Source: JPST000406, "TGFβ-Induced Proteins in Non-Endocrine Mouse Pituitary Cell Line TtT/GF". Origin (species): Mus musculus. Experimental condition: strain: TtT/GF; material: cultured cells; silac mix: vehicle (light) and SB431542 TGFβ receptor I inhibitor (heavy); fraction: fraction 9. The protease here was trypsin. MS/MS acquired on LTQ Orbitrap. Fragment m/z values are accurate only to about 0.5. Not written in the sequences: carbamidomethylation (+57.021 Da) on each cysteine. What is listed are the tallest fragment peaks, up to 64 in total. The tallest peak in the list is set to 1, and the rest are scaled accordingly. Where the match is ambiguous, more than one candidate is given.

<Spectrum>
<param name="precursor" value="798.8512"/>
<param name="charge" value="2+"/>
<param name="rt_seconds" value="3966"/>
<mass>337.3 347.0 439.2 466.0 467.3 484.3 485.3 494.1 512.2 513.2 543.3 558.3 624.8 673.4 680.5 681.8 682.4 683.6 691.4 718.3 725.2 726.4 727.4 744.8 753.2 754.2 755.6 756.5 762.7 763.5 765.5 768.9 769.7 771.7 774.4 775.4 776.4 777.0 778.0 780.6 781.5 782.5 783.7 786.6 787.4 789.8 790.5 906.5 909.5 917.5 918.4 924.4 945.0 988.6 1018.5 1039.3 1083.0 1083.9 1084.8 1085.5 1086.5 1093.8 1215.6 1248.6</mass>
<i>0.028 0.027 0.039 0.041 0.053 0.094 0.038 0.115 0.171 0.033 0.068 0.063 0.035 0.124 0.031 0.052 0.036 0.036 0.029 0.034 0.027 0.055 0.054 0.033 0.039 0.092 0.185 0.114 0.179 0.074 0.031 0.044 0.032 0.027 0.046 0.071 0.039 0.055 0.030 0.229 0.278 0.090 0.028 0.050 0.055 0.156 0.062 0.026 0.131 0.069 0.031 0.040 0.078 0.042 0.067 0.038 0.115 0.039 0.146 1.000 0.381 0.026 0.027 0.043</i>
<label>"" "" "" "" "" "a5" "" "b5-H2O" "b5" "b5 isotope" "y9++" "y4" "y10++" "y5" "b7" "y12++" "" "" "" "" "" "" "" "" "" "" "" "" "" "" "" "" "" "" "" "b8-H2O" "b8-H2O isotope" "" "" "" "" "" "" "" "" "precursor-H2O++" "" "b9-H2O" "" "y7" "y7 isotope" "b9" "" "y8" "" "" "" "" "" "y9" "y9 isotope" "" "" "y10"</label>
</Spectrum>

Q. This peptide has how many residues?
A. Residues: 14.

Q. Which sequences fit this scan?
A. FSGGYPALMDCMNK[Label:13C(6)], 0.99

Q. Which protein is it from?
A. Protein NipSnap homolog 1 (Nipsnap1, O55125), residues 128 to 141.

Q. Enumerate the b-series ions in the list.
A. b5, b7 and b9.